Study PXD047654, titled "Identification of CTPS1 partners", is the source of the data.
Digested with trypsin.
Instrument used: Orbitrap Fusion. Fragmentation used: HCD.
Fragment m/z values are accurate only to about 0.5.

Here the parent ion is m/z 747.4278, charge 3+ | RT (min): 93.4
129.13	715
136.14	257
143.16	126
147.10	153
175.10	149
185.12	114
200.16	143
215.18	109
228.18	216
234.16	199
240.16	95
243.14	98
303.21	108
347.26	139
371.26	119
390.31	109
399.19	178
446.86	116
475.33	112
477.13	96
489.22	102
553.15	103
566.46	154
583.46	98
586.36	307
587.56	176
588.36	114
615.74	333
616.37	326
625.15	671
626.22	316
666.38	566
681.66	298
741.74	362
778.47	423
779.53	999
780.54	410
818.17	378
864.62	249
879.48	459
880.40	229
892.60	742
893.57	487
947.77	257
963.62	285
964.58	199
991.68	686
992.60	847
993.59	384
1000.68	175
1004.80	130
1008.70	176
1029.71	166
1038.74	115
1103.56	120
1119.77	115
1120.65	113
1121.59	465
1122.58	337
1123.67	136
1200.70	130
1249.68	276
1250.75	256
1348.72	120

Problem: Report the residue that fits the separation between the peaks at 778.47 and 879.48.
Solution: The gap comes to 101.01. The residue that fits is threonine (T), residue mass 101.05.

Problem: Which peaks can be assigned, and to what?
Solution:
779.53 → b7
992.60 → y9
892.60 → b8
129.13 → a1 or y1-18
991.68 → b9
625.15 → b11^2
666.38 → b6
893.57 → b8+i
1121.59 → y10
879.48 → y8
778.47 → y7
780.54 → b7+i
993.59 → y9+i
818.17 → b15^2
741.74 → precursor-18^3
1122.58 → y10+i
681.66 → b12^2
1249.68 → y11
947.77 → b17^2
1250.75 → y11+i
880.40 → y8+i
234.16 → y2
399.19 → b3
147.10 → y1
200.16 → b3^2
347.26 → y3
1103.56 → y10-18
1348.72 → y12
371.26 → a3
446.86 → b8^2
1038.74 → b19-18^2
1119.77 → b10
475.33 → y4
390.31 → b7^2

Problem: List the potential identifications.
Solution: RLEPLGIIVKELTGDMQLSK
Chance of being right: 99%
Other candidates: none